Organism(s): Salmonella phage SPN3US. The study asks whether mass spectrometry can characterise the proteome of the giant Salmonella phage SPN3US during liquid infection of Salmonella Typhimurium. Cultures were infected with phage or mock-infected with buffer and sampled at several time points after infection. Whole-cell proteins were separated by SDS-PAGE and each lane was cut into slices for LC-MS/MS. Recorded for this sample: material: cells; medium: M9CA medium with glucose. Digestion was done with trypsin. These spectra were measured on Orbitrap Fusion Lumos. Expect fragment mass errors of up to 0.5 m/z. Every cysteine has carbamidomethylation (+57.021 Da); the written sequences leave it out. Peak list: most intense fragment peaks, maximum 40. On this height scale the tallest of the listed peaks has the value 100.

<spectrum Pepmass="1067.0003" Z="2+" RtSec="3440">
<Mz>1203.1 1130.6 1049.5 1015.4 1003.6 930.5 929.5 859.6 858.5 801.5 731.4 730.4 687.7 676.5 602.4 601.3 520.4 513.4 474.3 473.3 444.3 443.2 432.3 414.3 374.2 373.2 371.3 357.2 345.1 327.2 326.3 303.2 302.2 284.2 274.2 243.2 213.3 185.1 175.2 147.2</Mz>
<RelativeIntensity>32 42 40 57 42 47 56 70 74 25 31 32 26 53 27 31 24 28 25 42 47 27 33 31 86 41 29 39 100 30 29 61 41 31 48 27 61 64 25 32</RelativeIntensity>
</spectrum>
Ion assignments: {"y1 +K": 147.2, "y3 +GV": 303.2, "y4 +A": 374.2, "y5 +V": 473.3, "y6 +Q": 601.3, "y7 +E": 730.4, "y8 +A": 801.5, "y9 +G": 858.5, "y10 +A": 929.5, "y14++": 687.7, "b3 +VSD": 302.2, "b4 +A": 373.2, "b5 +A": 444.3, "b3-H2O": 284.2, "a3": 274.2}
Sequence: VSDAASNDN[+0.9840]ESLAGAEQVAGVK [less likely, 30%] or VSDAASNDNESLAGAEQ[+0.9840]VAGVK [less likely, 25%] or VSDAASN[+0.9840]DNESLAGAEQVAGVK [less likely, 25%] or something else [less likely, 20%]
The site of the modification is ambiguous.
Precursor neutral mass: 2131.986 Da